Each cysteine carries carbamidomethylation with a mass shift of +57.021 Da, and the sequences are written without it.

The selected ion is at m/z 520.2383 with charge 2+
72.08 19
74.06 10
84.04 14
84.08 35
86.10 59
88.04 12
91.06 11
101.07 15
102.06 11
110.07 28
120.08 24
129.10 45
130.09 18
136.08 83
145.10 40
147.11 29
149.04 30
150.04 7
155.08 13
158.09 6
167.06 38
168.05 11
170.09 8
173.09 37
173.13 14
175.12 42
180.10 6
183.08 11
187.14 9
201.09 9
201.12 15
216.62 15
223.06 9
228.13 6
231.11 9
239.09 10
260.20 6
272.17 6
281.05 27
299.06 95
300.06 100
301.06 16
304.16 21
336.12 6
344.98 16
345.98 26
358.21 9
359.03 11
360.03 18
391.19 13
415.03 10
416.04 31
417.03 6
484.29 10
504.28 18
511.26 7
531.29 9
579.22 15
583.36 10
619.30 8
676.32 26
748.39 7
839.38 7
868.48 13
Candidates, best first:
- EAYGDLSER, almost certain
Molecular formula: C43H66N12O18; Calculated mass: 1038.4618 Da; Precursor error: +0.2 ppm; Explained intensity: 29%; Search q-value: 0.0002; Protein: Polypeptide N-acetylgalactosaminyltransferase 4 (Galnt4, O08832); Protein positions: 404-412; Taxon: Mus musculus; Neutral mass: 1038.462 Da
Peaks accounted for: {"imm(E-H2O)": 84.04, "imm(L/I)": 86.10, "imm(D)": 88.04, "a1+": 102.06, "imm(Y)": 136.08, "y1-NH3+": 158.09, "a2+": 173.09, "y1+": 175.12, "b2-H2O+": 183.08, "b2+": 201.09, "y2+": 304.16, "YGD internal": 336.12, "y3+": 391.19, "y4+": 504.28, "y5+": 619.30, "y6+": 676.32, "y7+": 839.38}

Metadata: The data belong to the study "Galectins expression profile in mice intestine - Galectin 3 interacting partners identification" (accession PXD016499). The sample derives from Mus musculus. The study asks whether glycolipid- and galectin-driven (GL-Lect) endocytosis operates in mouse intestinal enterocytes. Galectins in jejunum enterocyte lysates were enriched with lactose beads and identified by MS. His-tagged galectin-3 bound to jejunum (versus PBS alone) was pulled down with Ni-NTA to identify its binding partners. Recorded for this sample: strain: C57BL/6; material: jejunum enterocytes. enzyme=trypsin. Fragmentation by HCD.